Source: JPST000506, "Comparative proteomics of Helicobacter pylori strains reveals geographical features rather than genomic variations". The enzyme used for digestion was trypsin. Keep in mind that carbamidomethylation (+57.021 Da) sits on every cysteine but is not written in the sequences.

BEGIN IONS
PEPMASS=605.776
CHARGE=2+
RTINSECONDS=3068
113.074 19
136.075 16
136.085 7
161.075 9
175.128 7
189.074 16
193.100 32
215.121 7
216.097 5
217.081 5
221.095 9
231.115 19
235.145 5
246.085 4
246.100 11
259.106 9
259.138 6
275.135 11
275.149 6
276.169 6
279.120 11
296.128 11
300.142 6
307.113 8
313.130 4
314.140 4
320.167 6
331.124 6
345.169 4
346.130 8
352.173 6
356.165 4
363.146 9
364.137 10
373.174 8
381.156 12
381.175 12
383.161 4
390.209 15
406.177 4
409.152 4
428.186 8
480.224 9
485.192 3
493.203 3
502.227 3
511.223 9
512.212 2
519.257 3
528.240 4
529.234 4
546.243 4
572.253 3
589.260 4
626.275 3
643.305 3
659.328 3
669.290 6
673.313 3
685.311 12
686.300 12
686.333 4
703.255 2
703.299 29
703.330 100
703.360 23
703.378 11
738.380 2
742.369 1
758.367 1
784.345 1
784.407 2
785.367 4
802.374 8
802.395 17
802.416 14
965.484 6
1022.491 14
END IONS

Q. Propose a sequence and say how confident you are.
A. GMGYVPSENTR
Match confidence: 99%

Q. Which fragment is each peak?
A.
imm. Y: 136.075
a2: 161.075
y2-NH3: 259.138
y2: 276.169
internal SEN: 331.124
y6++: 352.173
a4: 381.156
y3: 390.209
b4: 409.152
y4-NH3: 502.227
y4: 519.257
y5-NH3: 589.260
y6-NH3: 686.300
y6: 703.330
y7-H2O: 784.407
y7-NH3: 785.367
y7: 802.395
y8: 965.484
y9: 1022.491

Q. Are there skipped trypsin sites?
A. Zero.

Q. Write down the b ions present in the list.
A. b4.

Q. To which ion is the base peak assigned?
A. The peak at m/z 703.330 is the ion y6, which here means the last 6 residues (PSENTR), charge 1+.

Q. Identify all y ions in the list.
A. y2, y3, y4, y6, y7, y8 and y9.